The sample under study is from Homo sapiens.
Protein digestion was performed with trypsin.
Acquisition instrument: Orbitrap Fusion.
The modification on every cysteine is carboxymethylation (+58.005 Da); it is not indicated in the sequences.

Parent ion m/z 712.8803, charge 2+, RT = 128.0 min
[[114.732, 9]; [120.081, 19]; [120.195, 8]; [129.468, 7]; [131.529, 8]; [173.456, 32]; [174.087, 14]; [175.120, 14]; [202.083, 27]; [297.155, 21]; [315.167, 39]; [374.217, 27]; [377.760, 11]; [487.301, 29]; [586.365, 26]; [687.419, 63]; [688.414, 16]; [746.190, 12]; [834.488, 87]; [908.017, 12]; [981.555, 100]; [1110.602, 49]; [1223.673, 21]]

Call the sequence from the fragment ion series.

Since the precursor at m/z 712.8803 has charge 2+, its neutral mass is 1423.746 Da.

The y-ion series, read from the C-terminus, with a start of 19.018 (water plus a proton):
y1 175.120: +156.102 = R
y3 374.217: +199.097 = maybe A + Q; order not shown
y4 487.301: +113.084 = L/I
y5 586.365: +99.064 = V
y6 687.419: +101.054 = T
y7 834.488: +147.069 = F
y8 981.555: +147.067 = F
y9 1110.602: +129.047 = E
y10 1223.673: +113.071 = L/I
End of the y ladder to MH+: 201.08 = maybe N + S; order not shown

Here is the b series, read from the N-terminus and starting from a proton (1.007):
b2 202.083: +201.076 = maybe N + S; order not shown
b3 315.167: +113.084 = L/I

What the steps support is <gap 201.076>LEFFTVL<gap 199.097>R; they leave the rest open. L = Leu or Ile.

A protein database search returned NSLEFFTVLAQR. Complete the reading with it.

The gap of 201.076 is NS, calculated 201.075.
The gap of 199.097 is AQ, calculated 199.096.
The whole peptide comes to 1423.746 Da, against 1423.746 measured.

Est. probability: 0.99
Fragment annotation:
- y8, 981.56
- y7, 834.49
- y6, 687.42
- y9, 1110.60
- b3, 315.17
- y4, 487.30
- b2, 202.08
- y3, 374.22
- y5, 586.37
- y10, 1223.67
- b3-H2O, 297.16
- imm. F, 120.08
- a2, 174.09
- y1, 175.12